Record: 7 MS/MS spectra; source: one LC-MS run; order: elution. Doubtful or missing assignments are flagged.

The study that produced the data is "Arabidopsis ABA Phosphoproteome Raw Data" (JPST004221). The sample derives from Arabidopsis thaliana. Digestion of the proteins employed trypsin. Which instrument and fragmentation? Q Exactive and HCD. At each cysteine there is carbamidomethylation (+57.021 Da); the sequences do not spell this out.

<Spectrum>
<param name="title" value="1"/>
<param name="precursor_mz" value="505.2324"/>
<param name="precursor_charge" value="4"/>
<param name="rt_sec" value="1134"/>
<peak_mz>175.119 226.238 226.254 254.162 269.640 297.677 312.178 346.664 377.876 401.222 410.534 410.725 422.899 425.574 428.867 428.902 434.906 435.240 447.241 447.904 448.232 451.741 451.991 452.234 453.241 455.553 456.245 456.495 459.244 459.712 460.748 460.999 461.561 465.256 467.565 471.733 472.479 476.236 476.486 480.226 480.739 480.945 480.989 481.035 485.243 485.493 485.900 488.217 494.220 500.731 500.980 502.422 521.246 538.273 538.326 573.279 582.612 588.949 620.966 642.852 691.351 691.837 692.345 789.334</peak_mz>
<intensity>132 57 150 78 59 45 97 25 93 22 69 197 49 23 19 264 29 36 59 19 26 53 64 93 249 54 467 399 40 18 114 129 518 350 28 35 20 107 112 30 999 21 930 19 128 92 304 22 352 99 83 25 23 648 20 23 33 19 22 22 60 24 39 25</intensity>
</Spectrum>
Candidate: RPQT(ph)PETRPRT(ph)PEHR (80%); or RPQT(ph)PET(ph)RPRTPEHR (5%)
These differ only in where the modification sits.
Measured neutral mass: 2016.900 Da
Assignments (top candidate):
ion	m/z
y1+	175.119
b2+	254.162
y4++	269.640
y2+	312.178
y9+++	410.534
b4-H3PO4+	465.256
p-H3PO4++++	480.739
p-H3PO4++++ iso1	480.989
y11+++	485.900
b11+++	494.220
p-H2O++++	500.731
p-NH3++++	500.980
y4-NH3+	521.246
y4+	538.273
b6-H3PO4+	691.351
b11-H3PO4++	691.837
b6+	789.334

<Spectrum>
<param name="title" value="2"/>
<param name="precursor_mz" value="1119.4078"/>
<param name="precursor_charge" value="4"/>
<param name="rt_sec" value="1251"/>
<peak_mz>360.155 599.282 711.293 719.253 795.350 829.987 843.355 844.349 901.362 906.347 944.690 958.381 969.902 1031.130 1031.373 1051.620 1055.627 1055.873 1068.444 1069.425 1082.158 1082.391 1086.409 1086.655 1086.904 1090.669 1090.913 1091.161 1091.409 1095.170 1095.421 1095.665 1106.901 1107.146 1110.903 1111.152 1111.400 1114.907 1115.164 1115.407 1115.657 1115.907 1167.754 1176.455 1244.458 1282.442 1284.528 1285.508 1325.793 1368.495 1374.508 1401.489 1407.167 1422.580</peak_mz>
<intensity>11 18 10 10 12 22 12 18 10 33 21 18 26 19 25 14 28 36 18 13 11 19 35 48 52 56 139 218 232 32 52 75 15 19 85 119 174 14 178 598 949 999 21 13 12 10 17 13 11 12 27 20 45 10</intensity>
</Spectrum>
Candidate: QKPFDEDDS(ph)EEEDDNNHHCDHNHEHSESGEASSSNDSK (60%)
Measured neutral mass: 4473.602 Da
Assignments:
ion	m/z
b5-NH3+	599.282
y14++	711.293
y8+	795.350
y22+++	829.987
b7-NH3+	843.355
y16++	844.349
y17++	901.362
b8-NH3+	958.381
y18++	969.902
y11+	1068.444
b18-H3PO4++	1082.391
p-H2O++++	1114.907
p-NH3++++	1115.164
p-NH3++++ iso1	1115.407
p-NH3++++ iso2	1115.657
p-NH3++++ iso3	1115.907
y22++	1244.458
y13+	1284.528

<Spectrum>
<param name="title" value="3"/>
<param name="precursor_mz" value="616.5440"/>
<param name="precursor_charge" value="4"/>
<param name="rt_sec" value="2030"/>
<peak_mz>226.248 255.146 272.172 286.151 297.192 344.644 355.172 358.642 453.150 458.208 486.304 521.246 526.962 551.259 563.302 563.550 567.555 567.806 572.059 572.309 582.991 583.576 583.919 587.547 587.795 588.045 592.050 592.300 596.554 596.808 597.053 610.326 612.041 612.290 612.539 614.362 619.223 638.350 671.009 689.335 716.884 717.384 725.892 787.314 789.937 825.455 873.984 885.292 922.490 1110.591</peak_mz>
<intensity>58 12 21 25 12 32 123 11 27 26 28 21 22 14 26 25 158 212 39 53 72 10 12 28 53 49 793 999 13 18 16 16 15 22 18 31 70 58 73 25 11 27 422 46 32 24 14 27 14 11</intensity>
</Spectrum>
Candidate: RES(ph)PS(ph)PAKPSRPSPSQQTIPR (99%)
Intensity explained: 76%
Measured neutral mass: 2462.147 Da
Stretches of unproven order: R1-E2, P4-S5, P9-R11, P12-Q16, T18-I19, P20-R21
Assignments:
ion	m/z
y2-NH3+	255.146
y2+	272.172
b2+	286.151
internal PAK	297.192
b3-H3PO4+	355.172
b6-H3PO4++	358.642
b3+	453.150
b8-H3PO4++	458.208
y4+	486.304
y14+++	526.962
y16+++	582.991
p-H3PO4++++	592.050
p-H3PO4++++ iso1	592.300
p-H2O++++	612.041
p-NH3++++	612.290
p-NH3++++ iso1	612.539
y5+	614.362
b5-H3PO4+	619.223
y18+++	671.009
y13-H2O++	716.884
y13-NH3++	717.384
y13++	725.892
b7-H3PO4+	787.314
y14++	789.937
y15++	825.455
y16++	873.984
b7+	885.292
y10+	1110.591

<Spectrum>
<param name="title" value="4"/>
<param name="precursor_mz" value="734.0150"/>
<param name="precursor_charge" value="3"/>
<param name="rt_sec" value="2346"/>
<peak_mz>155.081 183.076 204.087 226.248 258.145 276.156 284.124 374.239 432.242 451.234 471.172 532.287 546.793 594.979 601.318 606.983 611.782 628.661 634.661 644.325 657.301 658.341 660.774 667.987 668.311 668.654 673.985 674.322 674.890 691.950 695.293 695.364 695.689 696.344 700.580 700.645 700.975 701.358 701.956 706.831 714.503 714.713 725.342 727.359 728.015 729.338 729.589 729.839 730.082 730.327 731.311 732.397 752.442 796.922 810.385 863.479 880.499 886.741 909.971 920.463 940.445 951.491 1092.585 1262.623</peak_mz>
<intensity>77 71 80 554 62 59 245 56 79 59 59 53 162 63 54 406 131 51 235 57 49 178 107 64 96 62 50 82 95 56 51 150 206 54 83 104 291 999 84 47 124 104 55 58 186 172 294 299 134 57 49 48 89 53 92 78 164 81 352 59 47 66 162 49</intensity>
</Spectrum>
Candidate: (ac)-SAT(ph)PEEDKKPDQGAHINLK (70%); or (ac)-S(ph)ATPEEDKKPDQGAHINLK (30%)
These differ only in where the modification sits.
Source protein: Small ubiquitin-related modifier 2 (SUMO2, Q9FLP6)
Measured neutral mass: 2199.023 Da
Assignments (top candidate):
ion	m/z
b2-H2O+	183.076
b3-H3PO4+	284.124
y3+	374.239
y8-NH3++	432.242
internal PEED	471.172
y10++	546.793
y16+++	606.983
b11-H3PO4++	611.782
b11++	660.774
y12++	674.890
p-H3PO4+++	701.358
internal PEEDKK	727.359
p-H2O+++	728.015
y13++	732.397
y7+	752.442
y14++	796.922
y8-NH3+	863.479
y8+	880.499
y16++	909.971
y17-H3PO4++	951.491
y10+	1092.585

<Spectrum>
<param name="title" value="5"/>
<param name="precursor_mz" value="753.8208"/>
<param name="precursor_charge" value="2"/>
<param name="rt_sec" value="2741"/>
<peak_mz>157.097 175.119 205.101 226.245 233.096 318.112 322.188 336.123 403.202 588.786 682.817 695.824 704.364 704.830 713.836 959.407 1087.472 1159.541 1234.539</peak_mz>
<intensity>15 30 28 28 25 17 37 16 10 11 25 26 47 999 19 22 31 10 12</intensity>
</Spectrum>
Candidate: TMLEEERES(ph)FR (90%)
Intensity explained: 84%
Measured neutral mass: 1505.627 Da
Stretches of unproven order: T1-M2, L3-S9
Assignments:
ion	m/z
y1+	175.119
a2+	205.101
b2+	233.096
y2+	322.188
y6-H3PO4++	403.202
y9-H3PO4++	588.786
p-H3PO4++	704.830
b9-H3PO4+	1087.472
b10-H3PO4+	1234.539

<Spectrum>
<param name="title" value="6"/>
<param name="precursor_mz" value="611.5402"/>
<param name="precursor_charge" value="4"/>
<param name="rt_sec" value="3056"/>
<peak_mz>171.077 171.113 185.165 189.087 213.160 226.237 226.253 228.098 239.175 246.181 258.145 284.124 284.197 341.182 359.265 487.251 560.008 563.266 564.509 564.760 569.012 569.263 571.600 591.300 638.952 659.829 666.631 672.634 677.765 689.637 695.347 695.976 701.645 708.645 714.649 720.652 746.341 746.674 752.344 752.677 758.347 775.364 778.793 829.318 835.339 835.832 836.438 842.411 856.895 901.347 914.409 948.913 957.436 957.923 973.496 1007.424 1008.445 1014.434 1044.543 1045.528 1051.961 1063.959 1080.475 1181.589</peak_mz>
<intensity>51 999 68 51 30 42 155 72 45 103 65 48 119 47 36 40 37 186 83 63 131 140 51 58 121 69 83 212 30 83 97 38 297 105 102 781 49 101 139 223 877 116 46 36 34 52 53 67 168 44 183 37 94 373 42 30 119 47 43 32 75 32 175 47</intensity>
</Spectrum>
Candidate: AVLGSTSDYCAHHAHCSVMIVK (99%)
Intensity explained: 72%
Measured neutral mass: 2442.132 Da
Stretches of unproven order: A1-V2, H13-A14, C16-M19, V21-K22
Assignments:
ion	m/z
internal ST-H2O	171.077
b2+	171.113
internal VL-CO	185.165
internal ST	189.087
internal VL	213.160
y2+	246.181
internal LGS	258.145
b3+	284.197
y3+	359.265
y8++	487.251
y20++++	569.012
y20++++ iso1	569.263
y14+++	571.600
y10++	591.300
y16+++	638.952
y11++	659.829
y17+++	672.634
y12++	695.347
y18+++	701.645
y19+++	720.652
y20+++	758.347
y13++	775.364
y7+	836.438
y14++	856.895
y15++	914.409
y16-H2O++	948.913
y16++	957.923
y8+	973.496
y17++	1008.445
y18++	1051.961
y19++	1080.475
y10+	1181.589

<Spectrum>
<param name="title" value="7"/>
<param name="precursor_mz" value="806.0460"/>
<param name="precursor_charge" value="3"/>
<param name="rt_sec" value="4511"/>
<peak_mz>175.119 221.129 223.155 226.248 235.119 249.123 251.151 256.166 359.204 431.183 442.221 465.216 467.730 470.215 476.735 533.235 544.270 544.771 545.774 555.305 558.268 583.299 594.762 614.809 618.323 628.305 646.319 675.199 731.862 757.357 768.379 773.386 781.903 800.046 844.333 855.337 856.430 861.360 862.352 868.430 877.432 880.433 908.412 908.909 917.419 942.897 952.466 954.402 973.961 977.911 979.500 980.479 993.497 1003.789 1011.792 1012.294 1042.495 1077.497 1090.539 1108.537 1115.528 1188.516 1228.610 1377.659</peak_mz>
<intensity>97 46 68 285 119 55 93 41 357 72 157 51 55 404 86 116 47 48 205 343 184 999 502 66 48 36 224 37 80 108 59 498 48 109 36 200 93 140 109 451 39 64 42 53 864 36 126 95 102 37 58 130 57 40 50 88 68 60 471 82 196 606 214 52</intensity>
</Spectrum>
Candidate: FGQHIPGSQYIPHVSQNS(ph)PSR (80%); or FGQHIPGSQYIPHVS(ph)QNSPSR (15%)
These differ only in where the modification sits.
Measured neutral mass: 2415.116 Da
Assignments (top candidate):
ion	m/z
y1+	175.119
internal HI-CO	223.155
internal PH	235.119
internal HI	251.151
y3+	359.204
a4+	442.221
b9-H2O++	467.730
b4+	470.215
b9++	476.735
internal PGSQY	533.235
y10-H3PO4++	545.774
a5+	555.305
b10++	558.268
b5+	583.299
y10++	594.762
b11++	614.809
internal PGSQYI	646.319
b13++	731.862
y7-H3PO4+	757.357
p-H3PO4+++	773.386
p-H2O+++	800.046
y7+	855.337
y8-H3PO4+	856.430
y16-H3PO4++	868.430
b16-NH3++	880.433
y16-H2O++	908.412
y16-NH3++	908.909
y16++	917.419
b9+	952.466
y8+	954.402
y17++	973.961
b18-H3PO4++	980.479
y18++	1042.495
y10-H3PO4+	1090.539
b10+	1115.528
y10+	1188.516
b11+	1228.610